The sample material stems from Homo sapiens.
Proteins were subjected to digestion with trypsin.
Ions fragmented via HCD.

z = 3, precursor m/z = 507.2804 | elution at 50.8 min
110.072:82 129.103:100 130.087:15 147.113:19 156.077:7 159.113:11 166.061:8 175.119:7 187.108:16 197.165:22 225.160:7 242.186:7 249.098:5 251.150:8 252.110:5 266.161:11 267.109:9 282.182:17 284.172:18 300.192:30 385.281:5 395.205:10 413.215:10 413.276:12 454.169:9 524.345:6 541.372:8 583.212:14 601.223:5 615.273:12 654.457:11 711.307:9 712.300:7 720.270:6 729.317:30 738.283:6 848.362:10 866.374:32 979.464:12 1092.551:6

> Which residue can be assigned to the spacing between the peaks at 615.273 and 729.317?
The gap amounts to 114.044; the matching residue is asparagine (N) at residue mass 114.043.

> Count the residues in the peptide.
13 amino acid residues.

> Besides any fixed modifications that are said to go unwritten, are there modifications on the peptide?
None to report.

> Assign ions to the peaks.
110.07 is immonium H, 129.10 is y(1)-H2O, 130.09 is y(1)-NH3, 147.11 is y(1), 159.11 is internal SV-CO, 187.11 is internal SV, 225.16 is b(2)-NH3, 242.19 is b(2), 249.10 is internal EH-H2O, 251.15 is internal IH, 252.11 is internal HN, 266.16 is y(2)-H2O, 267.11 is internal EH, 282.18 is internal LSV-H2O, 284.17 is y(2), 300.19 is internal LSV, 395.21 is y(3)-H2O, 413.22 is y(3), 413.28 is internal LSVL, 454.17 is internal HNSD, 524.35 is b(5)-NH3, 541.37 is b(5), 615.27 is y(5), 654.46 is b(6), 711.31 is y(6)-H2O, 729.32 is y(6), 848.36 is y(7)-H2O, 866.37 is y(7), 979.46 is y(8), 1092.55 is y(9)

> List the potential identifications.
KLSVLIHNSDEHK, probability 99%

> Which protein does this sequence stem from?
Structural maintenance of chromosomes protein 4 (SMC4, Q9NTJ3), residues 141 to 153.

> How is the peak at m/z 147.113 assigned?
m/z 147.113 corresponds to y(1), i.e. the last residue (K), charge 1+.

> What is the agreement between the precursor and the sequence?
The expected m/z is 507.2791, making the error +2.6 ppm.